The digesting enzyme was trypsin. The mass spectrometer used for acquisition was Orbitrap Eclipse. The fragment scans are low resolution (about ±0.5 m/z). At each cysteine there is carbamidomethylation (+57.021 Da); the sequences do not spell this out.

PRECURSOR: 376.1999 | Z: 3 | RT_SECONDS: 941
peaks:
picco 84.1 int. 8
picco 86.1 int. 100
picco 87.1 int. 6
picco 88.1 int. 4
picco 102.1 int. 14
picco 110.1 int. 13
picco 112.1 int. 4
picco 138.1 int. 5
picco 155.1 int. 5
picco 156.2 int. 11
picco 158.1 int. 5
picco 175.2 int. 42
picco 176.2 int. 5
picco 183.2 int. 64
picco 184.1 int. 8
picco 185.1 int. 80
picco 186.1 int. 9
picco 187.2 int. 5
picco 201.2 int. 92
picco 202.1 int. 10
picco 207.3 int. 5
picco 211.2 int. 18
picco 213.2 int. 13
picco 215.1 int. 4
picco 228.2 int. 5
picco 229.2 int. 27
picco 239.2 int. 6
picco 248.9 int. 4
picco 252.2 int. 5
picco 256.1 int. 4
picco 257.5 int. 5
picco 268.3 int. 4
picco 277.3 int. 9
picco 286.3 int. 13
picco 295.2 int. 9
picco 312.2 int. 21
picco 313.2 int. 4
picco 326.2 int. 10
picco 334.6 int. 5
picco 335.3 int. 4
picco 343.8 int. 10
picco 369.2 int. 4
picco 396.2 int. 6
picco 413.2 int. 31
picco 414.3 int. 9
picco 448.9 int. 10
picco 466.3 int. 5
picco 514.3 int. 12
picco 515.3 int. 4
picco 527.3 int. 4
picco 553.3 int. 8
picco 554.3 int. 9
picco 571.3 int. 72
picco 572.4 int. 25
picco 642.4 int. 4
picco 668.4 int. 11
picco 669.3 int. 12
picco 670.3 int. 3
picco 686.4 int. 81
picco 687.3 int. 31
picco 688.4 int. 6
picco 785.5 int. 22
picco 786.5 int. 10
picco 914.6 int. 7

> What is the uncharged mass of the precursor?
The value is 1125.578 Da, the product of (m/z − 1.00728) and 3.

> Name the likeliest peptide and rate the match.
1. LVEVDGTTHR (prob. 0.99)

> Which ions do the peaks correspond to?
- 86.1: imm(L/I)
- 110.1: imm(H)
- 158.1: y1-NH3
- 175.2: y1
- 185.1: a2
- 207.3: y3 2+
- 213.2: b2
- 277.3: y5-H2O 2+
- 286.3: y5 2+
- 295.2: y2-NH3
- 312.2: y2
- 343.8: y6 2+
- 396.2: y3-NH3
- 413.2: y3
- 414.3: y3 isotope
- 448.9: y8-H2O 2+
- 514.3: y4
- 515.3: y4 isotope
- 553.3: y5-H2O
- 554.3: y5-NH3
- 571.3: y5
- 572.4: y5 isotope
- 668.4: y6-H2O
- 669.3: y6-NH3
- 670.3: y6-NH3 isotope
- 686.4: y6
- 687.3: y6 isotope
- 785.5: y7
- 786.5: y7 isotope
- 914.6: y8